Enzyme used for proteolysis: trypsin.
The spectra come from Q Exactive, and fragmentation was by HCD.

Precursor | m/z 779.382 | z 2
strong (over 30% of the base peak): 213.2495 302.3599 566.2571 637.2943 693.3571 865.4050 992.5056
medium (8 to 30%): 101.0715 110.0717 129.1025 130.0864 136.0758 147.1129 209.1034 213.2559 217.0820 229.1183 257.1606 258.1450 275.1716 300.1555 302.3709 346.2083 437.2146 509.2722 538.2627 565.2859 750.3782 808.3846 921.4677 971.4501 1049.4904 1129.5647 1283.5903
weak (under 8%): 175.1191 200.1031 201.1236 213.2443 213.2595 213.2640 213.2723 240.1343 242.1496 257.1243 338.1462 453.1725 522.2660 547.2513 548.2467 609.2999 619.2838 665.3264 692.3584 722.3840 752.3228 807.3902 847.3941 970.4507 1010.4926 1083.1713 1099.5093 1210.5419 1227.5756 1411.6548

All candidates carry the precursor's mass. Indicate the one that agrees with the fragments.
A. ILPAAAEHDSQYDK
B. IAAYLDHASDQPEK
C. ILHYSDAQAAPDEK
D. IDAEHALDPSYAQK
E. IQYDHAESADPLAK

Answer: D

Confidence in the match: confident
Fragment annotation:
147.1129,y1
275.1716,y2
346.2083,y3
509.2722,y4
693.3571,y6
808.3846,y7
921.4677,y8
992.5056,y9
1129.5647,y10
565.2859,y10++
665.3264,y12++
229.1183,b2
300.1555,b3
566.2571,b5
637.2943,b6
750.3782,b7
865.4050,b8
1049.4904,b10
1283.5903,b12
1411.6548,b13
129.1025,y1-H2O
130.0864,y1-NH3
257.1606,y2-H2O
258.1450,y2-NH3
548.2467,b5-H2O
619.2838,b6-H2O
847.3941,b8-H2O
201.1236,a2
538.2627,a5
609.2999,a6
722.3840,a7
200.1031,int. AQ
209.1034,int. HA
338.1462,int. AEH
437.2146,int. HALD
453.1725,int. DAEH
547.2513,int. PSYAQ
101.0715,Q immonium
110.0717,H immonium
136.0758,Y immonium